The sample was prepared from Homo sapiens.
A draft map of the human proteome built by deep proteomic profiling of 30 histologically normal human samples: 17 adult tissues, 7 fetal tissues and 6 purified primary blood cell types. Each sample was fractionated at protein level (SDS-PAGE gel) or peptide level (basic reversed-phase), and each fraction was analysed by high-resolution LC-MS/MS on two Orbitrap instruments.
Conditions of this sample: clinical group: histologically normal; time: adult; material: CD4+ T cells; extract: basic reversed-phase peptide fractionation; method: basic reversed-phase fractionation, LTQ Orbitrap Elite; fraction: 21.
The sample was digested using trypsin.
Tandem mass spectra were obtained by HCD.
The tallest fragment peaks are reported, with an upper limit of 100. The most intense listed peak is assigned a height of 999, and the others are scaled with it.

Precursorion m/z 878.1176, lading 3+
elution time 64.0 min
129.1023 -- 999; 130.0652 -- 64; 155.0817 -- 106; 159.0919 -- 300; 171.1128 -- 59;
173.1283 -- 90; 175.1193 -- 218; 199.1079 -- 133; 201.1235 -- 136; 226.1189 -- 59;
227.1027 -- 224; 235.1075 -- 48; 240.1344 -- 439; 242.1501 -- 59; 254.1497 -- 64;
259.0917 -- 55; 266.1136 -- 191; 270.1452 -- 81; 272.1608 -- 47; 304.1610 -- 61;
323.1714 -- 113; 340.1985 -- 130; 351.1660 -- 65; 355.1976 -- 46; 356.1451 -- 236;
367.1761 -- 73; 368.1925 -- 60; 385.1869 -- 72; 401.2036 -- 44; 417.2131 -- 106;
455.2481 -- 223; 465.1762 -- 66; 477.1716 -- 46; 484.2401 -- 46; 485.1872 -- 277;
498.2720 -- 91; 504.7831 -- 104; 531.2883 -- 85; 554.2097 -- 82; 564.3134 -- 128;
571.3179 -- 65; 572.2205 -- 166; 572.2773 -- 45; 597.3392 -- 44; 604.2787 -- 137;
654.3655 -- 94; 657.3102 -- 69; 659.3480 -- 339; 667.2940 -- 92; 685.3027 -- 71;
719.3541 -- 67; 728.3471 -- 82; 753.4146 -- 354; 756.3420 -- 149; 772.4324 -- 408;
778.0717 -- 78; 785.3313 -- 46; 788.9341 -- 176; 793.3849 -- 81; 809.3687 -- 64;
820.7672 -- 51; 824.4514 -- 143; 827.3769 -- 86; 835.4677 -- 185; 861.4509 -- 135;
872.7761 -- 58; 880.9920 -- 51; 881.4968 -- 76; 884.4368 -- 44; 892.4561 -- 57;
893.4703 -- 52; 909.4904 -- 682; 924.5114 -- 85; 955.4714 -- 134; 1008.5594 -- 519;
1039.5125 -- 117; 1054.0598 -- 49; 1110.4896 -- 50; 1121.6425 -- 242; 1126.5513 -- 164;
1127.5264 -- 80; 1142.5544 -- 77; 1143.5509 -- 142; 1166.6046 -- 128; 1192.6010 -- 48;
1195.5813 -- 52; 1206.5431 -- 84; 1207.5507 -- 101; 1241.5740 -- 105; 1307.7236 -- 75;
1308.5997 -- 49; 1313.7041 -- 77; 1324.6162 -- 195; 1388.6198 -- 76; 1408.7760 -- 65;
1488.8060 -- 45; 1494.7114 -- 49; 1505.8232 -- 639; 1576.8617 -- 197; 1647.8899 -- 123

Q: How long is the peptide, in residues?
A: Its length is 22 residues.

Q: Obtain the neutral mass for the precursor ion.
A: The calculation (m/z − 1.00728) × 3 returns 2631.331 Da.

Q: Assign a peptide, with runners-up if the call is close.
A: (+43.01)-EKPEEESLAAPTWLVHLQQVER, probability 0.99

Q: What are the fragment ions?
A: 159.0919 W immonium, 171.1128 PT-28 internal, 173.1283 SL-28 internal, 175.1193 y1, 199.1079 PT internal, 201.1235 SL internal, 227.1027 PE internal, 240.1344 AAP internal, 242.1501 LQ internal, 254.1497 SLA-18 internal, 259.0917 EE internal, 270.1452 APT internal, 272.1608 SLA internal, 304.1610 y2, 355.1976 KPE internal, 356.1451 PEE internal, 367.1761 PTW-18 internal, 385.1869 PTW internal, 401.2036 ESLA internal, 455.2481 y7^2, 484.2401 KPEE internal, 485.1872 PEEE internal, 498.2720 PTWL internal, 504.7831 y8^2, 531.2883 y4, 572.2205 PEEES internal, 597.3392 PTWLV internal, 604.2787 b11-17^2, 654.3655 y10^2, 659.3480 y5, 685.3027 PEEESL internal, 753.4146 y12^2, 772.4324 y6, 778.0717 y20^3, 785.3313 b6, 788.9341 y13^2, 820.7672 y21^3, 824.4514 y14^2, 880.9920 y15^2, 881.4968 y15^2 13C, 892.4561 y7-17, 909.4904 y7, 924.5114 y16^2, 1008.5594 y8, 1110.4896 b10-17, 1121.6425 y9, 1127.5264 b10, 1166.6046 y20^2, 1207.5507 b11-17, 1307.7236 y10, 1308.5997 b12-17, 1408.7760 y11, 1488.8060 y12-17, 1505.8232 y12, 1576.8617 y13, 1647.8899 y14